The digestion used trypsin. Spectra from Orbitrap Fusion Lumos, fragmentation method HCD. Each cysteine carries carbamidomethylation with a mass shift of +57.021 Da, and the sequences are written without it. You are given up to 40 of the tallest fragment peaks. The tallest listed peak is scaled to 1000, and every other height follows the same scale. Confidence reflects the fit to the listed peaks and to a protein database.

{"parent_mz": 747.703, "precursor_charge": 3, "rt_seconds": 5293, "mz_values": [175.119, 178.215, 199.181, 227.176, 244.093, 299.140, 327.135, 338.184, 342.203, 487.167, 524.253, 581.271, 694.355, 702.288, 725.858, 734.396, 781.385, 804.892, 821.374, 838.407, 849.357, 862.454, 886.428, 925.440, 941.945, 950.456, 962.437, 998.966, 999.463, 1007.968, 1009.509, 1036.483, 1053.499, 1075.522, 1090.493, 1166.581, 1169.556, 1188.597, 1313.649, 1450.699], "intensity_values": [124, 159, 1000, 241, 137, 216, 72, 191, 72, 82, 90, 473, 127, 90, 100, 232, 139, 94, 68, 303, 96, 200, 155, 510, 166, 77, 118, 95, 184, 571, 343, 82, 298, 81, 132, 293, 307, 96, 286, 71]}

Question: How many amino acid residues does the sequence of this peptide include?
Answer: 20 residues long.

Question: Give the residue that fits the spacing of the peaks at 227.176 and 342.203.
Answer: The peaks are 115.027 apart, matching aspartate (D) with residue mass 115.027.

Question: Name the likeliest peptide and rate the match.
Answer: LIDQYGTHFLQSGSLGGEYR
How sure: very high
Could also be: none

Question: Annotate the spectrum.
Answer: 175.119 (y1) | 338.184 (y2) | 524.253 (y4) | 581.271 (y5) | 694.355 (y6) | 781.385 (y7) | 838.407 (y8) | 925.440 (y9) | 1053.499 (y10) | 1166.581 (y11) | 1313.649 (y12) | 1450.699 (y13) | 725.858 (y13++) | 804.892 (y15++) | 886.428 (y16++) | 950.456 (y17++) | 1007.968 (y18++) | 227.176 (b2) | 342.203 (b3) | 1075.522 (b9) | 1188.597 (b10) | 821.374 (y8-NH3) | 941.945 (y17-NH3++) | 998.966 (y18-H2O++) | 999.463 (y18-NH3++) | 199.181 (a2) | 244.093 (int(DQ))

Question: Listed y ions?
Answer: y1, y2, y4, y5, y6, y7, y8, y9, y10, y11, y12, y13, y15, y16, y17 and y18.

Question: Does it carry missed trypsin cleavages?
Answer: Missed cleavages: none.